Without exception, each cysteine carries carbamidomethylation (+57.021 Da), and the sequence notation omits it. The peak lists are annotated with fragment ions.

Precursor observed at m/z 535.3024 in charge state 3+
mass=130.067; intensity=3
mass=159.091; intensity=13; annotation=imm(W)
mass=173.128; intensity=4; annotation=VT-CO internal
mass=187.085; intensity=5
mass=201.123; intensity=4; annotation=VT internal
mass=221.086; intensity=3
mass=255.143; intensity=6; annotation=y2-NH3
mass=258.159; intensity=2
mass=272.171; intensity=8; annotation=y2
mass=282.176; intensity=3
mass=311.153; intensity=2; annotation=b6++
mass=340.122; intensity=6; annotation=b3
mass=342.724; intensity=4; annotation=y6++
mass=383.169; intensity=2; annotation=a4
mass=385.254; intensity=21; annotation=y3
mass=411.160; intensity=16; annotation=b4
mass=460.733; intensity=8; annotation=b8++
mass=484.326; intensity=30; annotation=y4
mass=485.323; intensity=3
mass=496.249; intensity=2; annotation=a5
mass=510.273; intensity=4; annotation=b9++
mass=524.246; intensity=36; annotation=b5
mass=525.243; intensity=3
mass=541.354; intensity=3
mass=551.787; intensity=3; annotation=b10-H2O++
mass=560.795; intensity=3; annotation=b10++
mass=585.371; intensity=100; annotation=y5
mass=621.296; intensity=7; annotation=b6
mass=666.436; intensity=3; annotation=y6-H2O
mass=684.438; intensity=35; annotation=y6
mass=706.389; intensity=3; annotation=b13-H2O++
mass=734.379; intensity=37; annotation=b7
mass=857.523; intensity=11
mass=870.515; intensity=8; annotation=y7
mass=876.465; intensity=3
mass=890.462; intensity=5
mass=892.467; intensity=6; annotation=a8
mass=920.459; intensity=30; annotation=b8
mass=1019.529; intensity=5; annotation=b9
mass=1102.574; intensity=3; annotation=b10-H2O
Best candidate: DSHALPLWVTVLPR
Conf.: high
Lower-ranked matches: nothing close
PTMs: none
Formula: C75H118N20O19
Monoisotopic mass: 1602.8882 Da
Mass error: -1.8 ppm
Backbone bonds with an ion: 10 of 13
Measured neutral mass: 1602.885 Da
Residues whose order the peaks leave open: D1-H3, P13-R14

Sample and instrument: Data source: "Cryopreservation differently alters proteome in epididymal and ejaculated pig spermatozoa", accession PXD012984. The origin of the sample is Sus scrofa domesticus. Sperm pellets extracted in urea/thiourea/CHAPS buffer, cleaned by 1D SDS-PAGE, in-gel trypsin digestion; nanoLC C18 180 min gradient on TripleTOF 5600, data-dependent acquisition for the spectral library and SWATH for quantification. Experimental condition: material: spermatozoa. The peptides result from digestion with trypsin. Data acquired on TripleTOF 5600.